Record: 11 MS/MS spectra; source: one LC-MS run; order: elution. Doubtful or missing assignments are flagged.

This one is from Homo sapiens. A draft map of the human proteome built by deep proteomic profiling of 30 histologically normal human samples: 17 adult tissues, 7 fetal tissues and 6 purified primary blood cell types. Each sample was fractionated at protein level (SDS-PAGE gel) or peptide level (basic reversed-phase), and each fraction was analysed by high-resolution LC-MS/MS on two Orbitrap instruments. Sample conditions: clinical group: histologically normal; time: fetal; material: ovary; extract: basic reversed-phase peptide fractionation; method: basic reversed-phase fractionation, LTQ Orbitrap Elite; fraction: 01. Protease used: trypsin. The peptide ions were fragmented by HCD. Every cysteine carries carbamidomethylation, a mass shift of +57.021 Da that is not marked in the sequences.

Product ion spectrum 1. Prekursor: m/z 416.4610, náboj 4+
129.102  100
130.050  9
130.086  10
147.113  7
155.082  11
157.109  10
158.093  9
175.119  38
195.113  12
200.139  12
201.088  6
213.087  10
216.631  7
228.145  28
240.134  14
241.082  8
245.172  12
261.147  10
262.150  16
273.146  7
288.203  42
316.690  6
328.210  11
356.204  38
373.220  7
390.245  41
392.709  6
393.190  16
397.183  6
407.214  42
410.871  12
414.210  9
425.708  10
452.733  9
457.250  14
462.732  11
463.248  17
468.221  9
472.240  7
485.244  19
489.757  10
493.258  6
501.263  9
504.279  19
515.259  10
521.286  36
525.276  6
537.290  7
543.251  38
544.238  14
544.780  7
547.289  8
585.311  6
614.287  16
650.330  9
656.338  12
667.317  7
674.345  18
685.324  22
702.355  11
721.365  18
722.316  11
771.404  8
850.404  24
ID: RAQEEAKEAEMSRK (prob. 99%)
Fragment matches:
m/z 147.113: y1 +K
m/z 390.245: y3 +SR
m/z 521.286: y4 +M
m/z 261.147: y4^2
m/z 650.330: y5 +E
m/z 721.365: y6 +A
m/z 850.404: y7 +E
m/z 425.708: y7^2
m/z 489.757: y8^2 +K
m/z 525.276: y9^2 +A
m/z 228.145: b2 +RA
m/z 356.204: b3 +Q
m/z 485.244: b4 +E
m/z 614.287: b5 +E
m/z 685.324: b6 +A
m/z 407.214: b7^2 +K
m/z 129.102: y1-H2O
m/z 130.086: y1-NH3
m/z 373.220: y3-NH3
m/z 468.221: b4-NH3
m/z 667.317: b6-H2O
m/z 462.732: b8-H2O^2
m/z 328.210: a3
m/z 457.250: a4

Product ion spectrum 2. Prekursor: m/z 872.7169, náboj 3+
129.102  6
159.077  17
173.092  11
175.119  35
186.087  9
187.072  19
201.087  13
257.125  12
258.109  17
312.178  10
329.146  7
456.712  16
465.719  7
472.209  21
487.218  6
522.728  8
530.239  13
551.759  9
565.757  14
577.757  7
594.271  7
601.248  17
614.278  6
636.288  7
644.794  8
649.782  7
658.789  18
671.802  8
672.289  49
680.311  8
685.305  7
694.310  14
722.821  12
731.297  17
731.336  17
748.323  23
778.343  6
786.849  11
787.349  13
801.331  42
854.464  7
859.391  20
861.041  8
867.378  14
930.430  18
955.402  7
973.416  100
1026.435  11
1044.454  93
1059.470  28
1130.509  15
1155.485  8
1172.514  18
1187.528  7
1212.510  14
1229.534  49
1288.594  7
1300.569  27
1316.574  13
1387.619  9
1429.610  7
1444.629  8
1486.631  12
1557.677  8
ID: DAGSRDEKAEAGEAGQATAEAECHR (prob. 99%)
Fragment matches:
m/z 175.119: y1 +R
m/z 312.178: y2 +H
m/z 472.209: y3 +C
m/z 601.248: y4 +E
m/z 672.289: y5 +A
m/z 801.331: y6 +E
m/z 973.416: y8 +TA
m/z 1044.454: y9 +A
m/z 522.728: y9^2
m/z 1172.514: y10 +Q
m/z 1229.534: y11 +G
m/z 1300.569: y12 +A
m/z 1429.610: y13 +E
m/z 1486.631: y14 +G
m/z 1557.677: y15 +A
m/z 187.072: b2 +DA
m/z 731.297: b7
m/z 859.391: b8 +K
m/z 930.430: b9 +A
m/z 465.719: b9^2
m/z 1059.470: b10 +E
m/z 530.239: b10^2
m/z 1130.509: b11 +A
m/z 565.757: b11^2
m/z 1187.528: b12 +G
m/z 594.271: b12^2
m/z 1316.574: b13 +E
m/z 658.789: b13^2
m/z 1387.619: b14 +A
m/z 694.310: b14^2
m/z 1444.629: b15 +G
m/z 722.821: b15^2
m/z 786.849: b16^2 +Q
m/z 955.402: y8-H2O
m/z 1026.435: y9-H2O
m/z 1155.485: y10-NH3
m/z 577.757: y10-H2O^2
m/z 1212.510: y11-NH3
m/z 456.712: b9-H2O^2
m/z 649.782: b13-H2O^2
m/z 685.305: b14-H2O^2
m/z 159.077: a2
m/z 173.092: internal AT
m/z 186.087: internal GQ
m/z 201.087: internal AE
m/z 257.125: internal AGQ
m/z 258.109: internal EAG
m/z 329.146: internal AEAG
m/z 787.349: b16^2 isotope

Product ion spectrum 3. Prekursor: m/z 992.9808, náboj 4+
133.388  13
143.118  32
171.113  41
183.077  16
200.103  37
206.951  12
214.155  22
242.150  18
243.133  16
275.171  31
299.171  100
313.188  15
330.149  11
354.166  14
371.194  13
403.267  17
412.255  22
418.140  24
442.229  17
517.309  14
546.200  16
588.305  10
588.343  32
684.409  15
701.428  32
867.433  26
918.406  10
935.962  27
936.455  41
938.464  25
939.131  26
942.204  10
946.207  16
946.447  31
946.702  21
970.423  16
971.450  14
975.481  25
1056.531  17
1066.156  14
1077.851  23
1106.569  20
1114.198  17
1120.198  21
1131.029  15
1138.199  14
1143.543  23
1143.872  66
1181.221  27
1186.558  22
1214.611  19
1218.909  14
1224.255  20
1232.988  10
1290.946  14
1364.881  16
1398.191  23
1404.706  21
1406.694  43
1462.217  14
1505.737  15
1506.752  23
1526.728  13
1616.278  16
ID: VAQLEAQCQEPCKDTVQIHDITGKDCQDIANKGAK (prob. 90%)
Fragment matches:
m/z 275.171: y3 +GAK
m/z 403.267: y4 +K
m/z 517.309: y5 +N
m/z 588.343: y6 +A
m/z 701.428: y7 +I
m/z 1404.706: y13
m/z 1505.737: y14 +T
m/z 867.433: y16^2 +DI
m/z 935.962: y17^2 +H
m/z 1056.531: y19^2 +QI
m/z 1406.694: y25^2
m/z 1143.543: y30^3
m/z 1186.558: y31^3 +E
m/z 1224.255: y32^3 +L
m/z 171.113: b2 +VA
m/z 299.171: b3 +Q
m/z 412.255: b4 +L
m/z 684.409: y7-NH3
m/z 1398.191: y25-NH3^2
m/z 1462.217: y26-H2O^2
m/z 1526.728: y27-NH3^2
m/z 143.118: a2
m/z 200.103: internal AQ
m/z 214.155: internal QL-CO
m/z 242.150: internal QL
m/z 243.133: internal LE
m/z 313.188: internal AQL
m/z 371.194: internal QLE
m/z 418.140: internal CQE
m/z 442.229: internal AQLE
m/z 546.200: internal QCQE
m/z 936.455: y17^2 isotope
m/z 1143.872: y30^3 isotope
m/z 1506.752: y14 isotope

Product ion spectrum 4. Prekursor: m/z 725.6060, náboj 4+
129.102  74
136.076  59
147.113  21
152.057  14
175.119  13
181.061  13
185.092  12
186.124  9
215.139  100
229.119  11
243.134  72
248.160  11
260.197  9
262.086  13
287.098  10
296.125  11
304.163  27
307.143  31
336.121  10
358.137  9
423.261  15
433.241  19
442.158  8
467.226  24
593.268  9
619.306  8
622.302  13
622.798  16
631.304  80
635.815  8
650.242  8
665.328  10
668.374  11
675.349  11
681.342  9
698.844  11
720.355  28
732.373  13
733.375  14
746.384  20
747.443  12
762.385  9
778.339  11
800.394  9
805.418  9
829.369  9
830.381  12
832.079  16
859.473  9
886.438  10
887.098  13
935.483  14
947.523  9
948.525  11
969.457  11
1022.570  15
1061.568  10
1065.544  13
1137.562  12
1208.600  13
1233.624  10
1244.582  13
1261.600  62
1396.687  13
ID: LEYGDNAEKYKDLVPDNSKTADNATK (prob. 90%)
Fragment matches:
m/z 147.113: y1 +K
m/z 248.160: y2 +T
m/z 433.241: y4 +NA
m/z 619.306: y6 +AD
m/z 720.355: y7 +T
m/z 935.483: y9 +SK
m/z 1261.600: y12 +PDN
m/z 631.304: y12^2
m/z 832.079: y23^3
m/z 886.438: y24^3 +Y
m/z 243.134: b2 +LE
m/z 129.102: y1-H2O
m/z 1244.582: y12-NH3
m/z 622.302: y12-H2O^2
m/z 622.798: y12-NH3^2
m/z 215.139: a2
m/z 229.119: internal DL
m/z 287.098: internal GDN
m/z 336.121: internal YGD
m/z 358.137: internal GDNA
m/z 136.076: imm Y

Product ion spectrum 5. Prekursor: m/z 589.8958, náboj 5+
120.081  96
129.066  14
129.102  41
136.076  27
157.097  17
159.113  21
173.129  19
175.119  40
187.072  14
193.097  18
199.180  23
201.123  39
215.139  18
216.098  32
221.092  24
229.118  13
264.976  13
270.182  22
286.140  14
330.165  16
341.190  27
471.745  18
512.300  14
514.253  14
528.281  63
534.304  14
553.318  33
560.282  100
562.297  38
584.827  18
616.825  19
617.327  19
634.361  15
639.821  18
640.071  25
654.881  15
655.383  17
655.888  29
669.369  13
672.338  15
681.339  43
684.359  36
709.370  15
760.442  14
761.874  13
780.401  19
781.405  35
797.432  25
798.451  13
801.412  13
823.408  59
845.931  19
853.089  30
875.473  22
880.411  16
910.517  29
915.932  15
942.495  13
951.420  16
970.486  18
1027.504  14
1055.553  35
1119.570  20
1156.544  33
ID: IREYFGGFGEVESIELPM(+15.99)DNKTNKR (prob. 99%)
Fragment matches:
m/z 175.119: y1 +R
m/z 760.442: y6
m/z 875.473: y7 +D
m/z 1119.570: y9 +PM(+15.99)
m/z 560.282: y9^2
m/z 616.825: y10^2 +L
m/z 681.339: y11^2 +E
m/z 781.405: y13^2 +SI
m/z 845.931: y14^2 +E
m/z 562.297: b4
m/z 709.370: b5 +F
m/z 823.408: b7 +GG
m/z 970.486: b8 +F
m/z 1027.504: b9 +G
m/z 514.253: b9^2
m/z 1156.544: b10 +E
m/z 528.281: y9-CH4SO^2
m/z 584.827: y10-CH4SO^2
m/z 672.338: y11-H2O^2
m/z 534.304: a4
m/z 286.140: internal GEV
m/z 330.165: internal ESI
m/z 120.081: imm F
m/z 136.076: imm Y
m/z 617.327: y10^2 isotope

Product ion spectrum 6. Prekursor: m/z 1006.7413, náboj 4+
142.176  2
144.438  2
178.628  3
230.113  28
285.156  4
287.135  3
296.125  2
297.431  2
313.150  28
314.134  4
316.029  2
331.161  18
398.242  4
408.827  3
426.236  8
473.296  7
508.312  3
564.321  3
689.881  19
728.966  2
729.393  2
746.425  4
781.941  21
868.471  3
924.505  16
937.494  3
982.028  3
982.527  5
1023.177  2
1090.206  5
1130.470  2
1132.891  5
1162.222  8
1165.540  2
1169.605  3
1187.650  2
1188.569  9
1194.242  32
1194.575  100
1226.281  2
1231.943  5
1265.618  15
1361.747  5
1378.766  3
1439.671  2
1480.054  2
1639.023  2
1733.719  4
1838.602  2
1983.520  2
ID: TQTLPSENSEESRVESTADDLGDALPGGAAVAAVPDAARR (prob. 90%)
Fragment matches:
m/z 473.296: y4
m/z 1378.766: y15
m/z 689.881: y15^2
m/z 746.425: y16^2 +L
m/z 781.941: y17^2 +A
m/z 924.505: y20^2 +LGD
m/z 982.028: y21^2 +D
m/z 1132.891: y34^3
m/z 1194.242: y36^3 +PS
m/z 1231.943: y37^3 +L
m/z 1265.618: y38^3 +T
m/z 230.113: b2 +TQ
m/z 331.161: b3 +T
m/z 313.150: b3-H2O
m/z 314.134: b3-NH3
m/z 426.236: b4-H2O
m/z 982.527: y21^2 isotope
m/z 1194.575: y36^3 isotope

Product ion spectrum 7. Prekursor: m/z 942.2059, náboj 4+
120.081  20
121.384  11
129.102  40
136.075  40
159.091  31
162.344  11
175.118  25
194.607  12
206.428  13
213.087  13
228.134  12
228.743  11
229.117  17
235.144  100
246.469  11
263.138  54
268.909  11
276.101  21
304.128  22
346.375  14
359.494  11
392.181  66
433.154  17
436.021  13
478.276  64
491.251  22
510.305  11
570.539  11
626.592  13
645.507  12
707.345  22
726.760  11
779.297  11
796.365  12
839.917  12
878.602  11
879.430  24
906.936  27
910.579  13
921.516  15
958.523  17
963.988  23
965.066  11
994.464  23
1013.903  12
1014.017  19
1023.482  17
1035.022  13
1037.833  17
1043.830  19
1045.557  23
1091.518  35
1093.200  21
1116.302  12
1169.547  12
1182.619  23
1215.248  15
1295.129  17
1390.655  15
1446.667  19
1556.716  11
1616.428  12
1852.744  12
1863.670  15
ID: YVEVFKSNNVEMDWVLKHTGPNSPDTANDGFVR (prob. 90%)
Fragment matches:
m/z 175.118: y1 +R
m/z 478.276: y4 +GFV
m/z 707.345: y6 +ND
m/z 879.430: y8 +TA
m/z 994.464: y9 +D
m/z 1091.518: y10 +P
m/z 1446.667: y14
m/z 906.936: y17^2 +KHT
m/z 263.138: b2 +YV
m/z 392.181: b3 +E
m/z 491.251: b4 +V
m/z 235.144: a2
m/z 213.087: internal PD
m/z 229.117: internal VE
m/z 433.154: internal MDW
m/z 120.081: imm F
m/z 136.075: imm Y
m/z 159.091: imm W

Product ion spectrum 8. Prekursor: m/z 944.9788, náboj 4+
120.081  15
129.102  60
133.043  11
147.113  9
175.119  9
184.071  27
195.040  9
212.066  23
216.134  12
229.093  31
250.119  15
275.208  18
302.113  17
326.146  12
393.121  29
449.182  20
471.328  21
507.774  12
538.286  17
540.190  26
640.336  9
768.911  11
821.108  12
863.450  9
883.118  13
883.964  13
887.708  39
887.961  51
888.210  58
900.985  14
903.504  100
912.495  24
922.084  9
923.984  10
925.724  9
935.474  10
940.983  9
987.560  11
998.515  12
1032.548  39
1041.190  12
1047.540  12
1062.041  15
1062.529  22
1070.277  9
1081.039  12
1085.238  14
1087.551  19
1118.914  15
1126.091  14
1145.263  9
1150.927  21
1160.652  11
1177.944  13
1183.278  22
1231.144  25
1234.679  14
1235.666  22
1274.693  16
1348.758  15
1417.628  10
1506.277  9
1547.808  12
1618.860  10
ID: NNPPTLEGN(+0.98)YSKPLKEFVEACLNKEPSFRPTAK (prob. 98%)
Fragment matches:
m/z 147.113: y1 +K
m/z 903.504: y8
m/z 1032.548: y9 +E
m/z 1160.652: y10 +K
m/z 1274.693: y11 +N
m/z 1547.808: y13 +CL
m/z 1618.860: y14 +A
m/z 923.984: y16^2 +VE
m/z 1062.041: y18^2 +EF
m/z 1126.091: y19^2 +K
m/z 1231.144: y21^2 +PL
m/z 821.108: y21^3
m/z 1506.277: y26^2
m/z 1047.540: y27^3 +E
m/z 1085.238: y28^3 +L
m/z 1118.914: y29^3 +T
m/z 887.961: y31^4 +PP
m/z 229.093: b2 +NN
m/z 326.146: b3 +P
m/z 129.102: y1-H2O
m/z 507.774: y9-H2O^2
m/z 212.066: b2-NH3
m/z 538.286: internal PPTLE
m/z 120.081: imm F
m/z 133.043: imm C(cam)
m/z 888.210: y31^4 isotope

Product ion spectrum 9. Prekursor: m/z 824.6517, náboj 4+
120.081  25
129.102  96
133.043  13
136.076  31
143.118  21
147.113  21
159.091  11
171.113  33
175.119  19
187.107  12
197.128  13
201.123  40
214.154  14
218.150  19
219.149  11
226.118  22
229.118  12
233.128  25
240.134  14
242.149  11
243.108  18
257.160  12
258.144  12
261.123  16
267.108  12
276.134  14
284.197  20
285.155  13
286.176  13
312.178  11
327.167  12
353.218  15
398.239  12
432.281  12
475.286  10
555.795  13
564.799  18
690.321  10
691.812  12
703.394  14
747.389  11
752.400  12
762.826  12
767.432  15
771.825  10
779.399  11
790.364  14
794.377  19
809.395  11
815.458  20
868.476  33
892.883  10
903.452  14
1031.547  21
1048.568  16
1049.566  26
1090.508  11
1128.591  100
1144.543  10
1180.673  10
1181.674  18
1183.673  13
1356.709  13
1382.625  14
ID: LGLNQCMSGIINHEAYHEVPYTTSFTLAK at M+1 (prob. 40%) or LGLNQCMSGIIN(+0.98)HEAYHEVPYTTSFTLAK (prob. 35%) or LGLNQ(+0.98)CMSGIINHEAYHEVPYTTSFTLAK (prob. 15%) or something unlisted (prob. 10%)
Fragment matches (best match):
m/z 147.113: y1 +K
m/z 218.150: y2 +A
m/z 432.281: y4 +TL
m/z 767.432: y7 +TSF
m/z 868.476: y8 +T
m/z 1031.547: y9 +Y
m/z 1128.591: y10 +P
m/z 564.799: y10^2
m/z 1356.709: y12 +EV
m/z 747.389: y13^2 +H
m/z 171.113: b2 +LG
m/z 284.197: b3 +L
m/z 398.239: b4 +N
m/z 129.102: y1-H2O
m/z 201.123: y2-NH3
m/z 555.795: y10-H2O^2
m/z 143.118: a2
m/z 240.134: internal SGI-H2O
m/z 258.144: internal SGI
m/z 285.155: internal GLN
m/z 286.176: internal TLA
m/z 120.081: imm F
m/z 133.043: imm C(cam)
m/z 136.076: imm Y

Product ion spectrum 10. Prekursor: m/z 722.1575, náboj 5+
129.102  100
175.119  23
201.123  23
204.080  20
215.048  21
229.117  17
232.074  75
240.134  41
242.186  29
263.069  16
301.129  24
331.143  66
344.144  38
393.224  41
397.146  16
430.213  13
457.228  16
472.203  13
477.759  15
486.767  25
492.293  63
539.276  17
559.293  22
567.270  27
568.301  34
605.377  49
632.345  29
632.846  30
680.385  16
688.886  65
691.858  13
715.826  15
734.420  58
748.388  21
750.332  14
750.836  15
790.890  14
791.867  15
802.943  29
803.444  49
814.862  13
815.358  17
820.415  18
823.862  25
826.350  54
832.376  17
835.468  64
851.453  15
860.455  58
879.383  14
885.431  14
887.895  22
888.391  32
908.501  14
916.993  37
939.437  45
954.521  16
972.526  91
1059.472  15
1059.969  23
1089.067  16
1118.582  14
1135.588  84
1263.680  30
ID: ACVVHGSDLKDM(+15.99)TSEQLDDILKYHTEIVFAR (prob. 99%)
Fragment matches:
m/z 175.119: y1 +R
m/z 393.224: y3 +FA
m/z 492.293: y4 +V
m/z 605.377: y5 +I
m/z 734.420: y6 +E
m/z 835.468: y7 +T
m/z 972.526: y8 +H
m/z 486.767: y8^2
m/z 1135.588: y9 +Y
m/z 568.301: y9^2
m/z 1263.680: y10 +K
m/z 632.345: y10^2
m/z 688.886: y11^2 +L
m/z 802.943: y13^2 +DI
m/z 860.455: y14^2 +D
m/z 916.993: y15^2 +L
m/z 1089.067: y18^2 +SEQ
m/z 232.074: b2 +AC
m/z 331.143: b3 +V
m/z 430.213: b4 +V
m/z 567.270: b5 +H
m/z 826.350: b8 +GSD
m/z 939.437: b9 +L
m/z 715.826: b13^2
m/z 823.862: b15^2 +SE
m/z 887.895: b16^2 +Q
m/z 954.521: y8-H2O
m/z 477.759: y8-H2O^2
m/z 559.293: y9-H2O^2
m/z 851.453: y14-H2O^2
m/z 750.332: b14-H2O^2
m/z 814.862: b15-H2O^2
m/z 879.383: b16-NH3^2
m/z 204.080: a2
m/z 539.276: a5
m/z 201.123: internal DL-CO
m/z 229.117: internal DL
m/z 242.186: internal LK
m/z 263.069: internal DM(+15.99)
m/z 301.129: internal YH
m/z 344.144: internal LDD
m/z 397.146: internal HGSD
m/z 457.228: internal LDDI
m/z 472.203: internal QLDD
m/z 632.846: y10^2 isotope
m/z 750.836: b14-H2O^2 isotope
m/z 803.444: y13^2 isotope
m/z 815.358: b15-H2O^2 isotope
m/z 888.391: b16^2 isotope

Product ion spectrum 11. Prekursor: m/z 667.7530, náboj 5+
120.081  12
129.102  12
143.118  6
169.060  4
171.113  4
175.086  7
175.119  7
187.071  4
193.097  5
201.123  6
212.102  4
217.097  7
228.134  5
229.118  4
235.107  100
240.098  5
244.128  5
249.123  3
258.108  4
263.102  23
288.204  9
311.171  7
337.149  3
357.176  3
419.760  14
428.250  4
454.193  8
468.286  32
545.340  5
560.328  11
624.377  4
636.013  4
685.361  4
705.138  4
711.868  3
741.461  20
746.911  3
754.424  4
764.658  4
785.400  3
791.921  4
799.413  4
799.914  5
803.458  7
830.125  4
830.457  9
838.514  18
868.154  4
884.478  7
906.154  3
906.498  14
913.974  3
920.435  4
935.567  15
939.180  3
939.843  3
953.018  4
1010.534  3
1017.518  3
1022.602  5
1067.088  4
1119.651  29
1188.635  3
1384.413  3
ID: DFEGAVDLLDKLNHYLEDKPSPPPVKELR (prob. 99%)
Fragment matches:
m/z 175.119: y1 +R
m/z 288.204: y2 +L
m/z 545.340: y4 +KE
m/z 741.461: y6 +PV
m/z 838.514: y7 +P
m/z 419.760: y7^2
m/z 935.567: y8 +P
m/z 468.286: y8^2
m/z 1022.602: y9 +S
m/z 1119.651: y10 +P
m/z 560.328: y10^2
m/z 624.377: y11^2 +K
m/z 884.478: y15^2
m/z 953.018: y16^2 +H
m/z 830.125: y21^3
m/z 906.154: y23^3 +DL
m/z 939.180: y24^3 +V
m/z 263.102: b2 +DF
m/z 235.107: a2
m/z 143.118: internal AV-CO
m/z 169.060: internal EG-H2O
m/z 171.113: internal AV
m/z 187.071: internal EG
m/z 201.123: internal DL-CO
m/z 228.134: internal LN
m/z 229.118: internal DL
m/z 240.098: internal EGA-H2O
m/z 244.128: internal DK
m/z 258.108: internal EGA
m/z 357.176: internal EGAV
m/z 120.081: imm F
m/z 830.457: y21^3 isotope